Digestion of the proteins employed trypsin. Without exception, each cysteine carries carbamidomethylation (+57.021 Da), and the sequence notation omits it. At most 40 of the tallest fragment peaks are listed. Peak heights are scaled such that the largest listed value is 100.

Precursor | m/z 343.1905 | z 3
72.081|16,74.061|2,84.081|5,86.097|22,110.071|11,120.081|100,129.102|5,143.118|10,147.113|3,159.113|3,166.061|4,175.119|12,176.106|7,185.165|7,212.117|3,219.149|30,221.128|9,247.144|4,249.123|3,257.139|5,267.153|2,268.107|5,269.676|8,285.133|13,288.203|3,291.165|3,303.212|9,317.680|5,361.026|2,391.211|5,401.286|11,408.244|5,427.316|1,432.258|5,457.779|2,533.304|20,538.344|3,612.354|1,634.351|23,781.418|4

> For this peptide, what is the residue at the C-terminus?
Arginine [R].

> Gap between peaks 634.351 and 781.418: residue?
That is a gap of 147.067, so it matches phenylalanine (F) (residue mass 147.068).

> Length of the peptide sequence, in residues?
8 amino acid residues.

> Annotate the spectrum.
175.119  y1 +R
303.212  y2 +K
432.258  y3 +E
533.304  y4 +T
267.153  y4++
634.351  y5 +T
317.680  y5++
781.418  y6 +F
391.211  y6++
247.144  b2 +FV
219.149  a2
221.128  FT-CO internal
249.123  FT internal
72.081  imm. V
74.061  imm. T
84.081  imm. K-NH3
120.081  imm. F

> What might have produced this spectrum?
FVFTTEKR (confidence 0.99)

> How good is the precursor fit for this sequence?
The calculated value is m/z 343.1906, and the resulting error is -0.2 ppm.

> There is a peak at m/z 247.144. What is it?
Ion b2 is the peak at m/z 247.144: the first 2 residues (FV), charge 1+.